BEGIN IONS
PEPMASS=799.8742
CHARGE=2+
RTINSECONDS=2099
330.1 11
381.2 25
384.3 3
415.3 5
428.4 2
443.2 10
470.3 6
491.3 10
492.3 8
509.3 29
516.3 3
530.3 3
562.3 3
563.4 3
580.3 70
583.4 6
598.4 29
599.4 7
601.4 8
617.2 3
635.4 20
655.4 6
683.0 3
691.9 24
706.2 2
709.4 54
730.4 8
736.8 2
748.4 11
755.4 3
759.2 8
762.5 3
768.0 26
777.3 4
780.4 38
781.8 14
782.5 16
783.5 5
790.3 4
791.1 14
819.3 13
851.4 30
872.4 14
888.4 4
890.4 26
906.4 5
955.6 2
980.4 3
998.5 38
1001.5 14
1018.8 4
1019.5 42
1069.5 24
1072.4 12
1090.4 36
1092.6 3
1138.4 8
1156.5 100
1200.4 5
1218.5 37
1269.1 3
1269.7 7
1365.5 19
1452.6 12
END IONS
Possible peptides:
- SELISAM[+15.9949]AAEAQM[+15.9949]SK - 99%
Mods: oxidation on M7 and oxidation on M13; Elemental formula: C64H111N17O26S2; Source protein: DNA-binding protein HU-beta (hupB, A0A0P0EZV0); Residues: 4-18; Measured neutral mass: 1597.734 Da; Order not fixed by the main ion series: S1-E2
Peak labels: y11 1156.5, y5 580.3, y6 709.4, b10 1019.5, y9 998.5, y7 780.4, b12 1218.5, b11 1090.4, y8 851.4, y4 509.3, b9 890.4, y3 381.2, y10 1069.5, y13^2 691.9, y12^2 635.4, b13 1365.5, b9-H2O 872.4, b10-H2O 1001.5, precursor-H2O^2 791.1, b8 819.3, b14 1452.6, b3 330.1, b7 748.4, b4 443.2, b6 601.4, y11-H2O 1138.4, b7-H2O 730.4, y12 1269.7, b6-H2O 583.4, a4 415.3, y7-H2O 762.5, b5 530.3, y5-H2O 562.3, y9-H2O 980.4

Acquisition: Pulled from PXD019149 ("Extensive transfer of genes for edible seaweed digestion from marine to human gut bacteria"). The analysed material came from Bacteroides thetaiotaomicron. Recorded for this sample: strain: 3731. Enzyme: trypsin. Data were collected with CID fragmentation on LTQ Orbitrap Classic. Expect fragment mass errors of up to 0.5 m/z.